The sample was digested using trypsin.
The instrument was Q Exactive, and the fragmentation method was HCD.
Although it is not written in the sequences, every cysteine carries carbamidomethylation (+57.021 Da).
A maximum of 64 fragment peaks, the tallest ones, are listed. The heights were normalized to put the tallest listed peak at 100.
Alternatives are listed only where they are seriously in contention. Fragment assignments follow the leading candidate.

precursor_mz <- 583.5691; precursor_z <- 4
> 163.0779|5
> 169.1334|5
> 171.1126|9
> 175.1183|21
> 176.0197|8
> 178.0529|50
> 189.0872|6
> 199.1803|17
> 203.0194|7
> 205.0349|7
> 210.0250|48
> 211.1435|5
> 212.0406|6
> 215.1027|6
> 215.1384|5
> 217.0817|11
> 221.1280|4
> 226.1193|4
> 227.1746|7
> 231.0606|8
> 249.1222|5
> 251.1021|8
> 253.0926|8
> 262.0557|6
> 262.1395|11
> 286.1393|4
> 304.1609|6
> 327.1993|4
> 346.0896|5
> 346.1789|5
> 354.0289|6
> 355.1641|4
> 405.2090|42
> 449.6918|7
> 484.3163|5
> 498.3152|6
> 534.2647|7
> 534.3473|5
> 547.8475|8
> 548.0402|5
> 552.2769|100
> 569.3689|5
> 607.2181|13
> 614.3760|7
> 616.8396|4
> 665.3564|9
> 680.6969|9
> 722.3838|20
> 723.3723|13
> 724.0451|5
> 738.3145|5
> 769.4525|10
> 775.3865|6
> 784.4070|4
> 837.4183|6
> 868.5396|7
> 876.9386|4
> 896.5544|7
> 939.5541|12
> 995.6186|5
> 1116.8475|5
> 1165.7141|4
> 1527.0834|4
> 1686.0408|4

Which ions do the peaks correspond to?
- b3-H2O++, 169.1334
- VA internal, 171.1126
- y1, 175.1183
- a2, 199.1803
- VD internal, 215.1027
- FT-CO internal, 221.1280
- b2, 227.1746
- DD internal, 231.0606
- FT internal, 249.1222
- AVD internal, 286.1393
- y2, 304.1609
- NLV internal, 327.1993
- DDD internal, 346.0896
- y3, 405.2090
- b9++, 498.3152
- y4-H2O, 534.2647
- b10++, 547.8475
- y4, 552.2769
- y5, 665.3564
- y6, 722.3838
- b8, 896.5544
- b9, 995.6186

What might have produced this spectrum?
IIKKGENLVVAVDDDGLFTER (confidence 0.99)

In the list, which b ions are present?
b2, b8, b9 and b10.